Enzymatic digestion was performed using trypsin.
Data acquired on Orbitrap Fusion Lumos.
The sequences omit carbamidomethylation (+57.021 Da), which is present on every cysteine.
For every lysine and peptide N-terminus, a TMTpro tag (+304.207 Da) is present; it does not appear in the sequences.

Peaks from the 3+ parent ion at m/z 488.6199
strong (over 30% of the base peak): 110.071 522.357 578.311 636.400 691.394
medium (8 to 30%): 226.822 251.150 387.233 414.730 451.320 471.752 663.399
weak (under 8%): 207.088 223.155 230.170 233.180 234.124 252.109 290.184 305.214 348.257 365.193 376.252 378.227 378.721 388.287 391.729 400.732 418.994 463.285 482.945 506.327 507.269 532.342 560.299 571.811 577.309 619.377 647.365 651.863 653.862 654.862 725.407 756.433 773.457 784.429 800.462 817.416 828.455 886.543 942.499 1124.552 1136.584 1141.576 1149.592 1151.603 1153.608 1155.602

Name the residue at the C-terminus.
K, lysine.

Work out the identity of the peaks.
451.32	y1 +K
522.36	y2 +A
636.40	y3 +N
773.46	y4 +H
387.23	y4++
886.54	y5 +L
376.25	b1 +A
463.29	b2 +S
578.31	b3 +D
691.39	b4 +L
828.46	b5 +H
414.73	b5++
942.50	b6 +N
471.75	b6++
507.27	b7++ +A
619.38	y3-NH3
756.43	y4-NH3
378.72	y4-NH3++
560.30	b3-H2O
348.26	a1
663.40	a4
800.46	a5
482.95	parent-NH3+++
223.16	internal LH-CO
251.15	internal LH
252.11	internal HN
365.19	internal LHN
110.07	imm. H
305.21	tag ion

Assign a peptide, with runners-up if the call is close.
ASDLHNAK (confidence 99%)

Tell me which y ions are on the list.
y1, y2, y3, y4 and y5.

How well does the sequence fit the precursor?
Computed m/z 488.6203, giving -0.7 ppm error.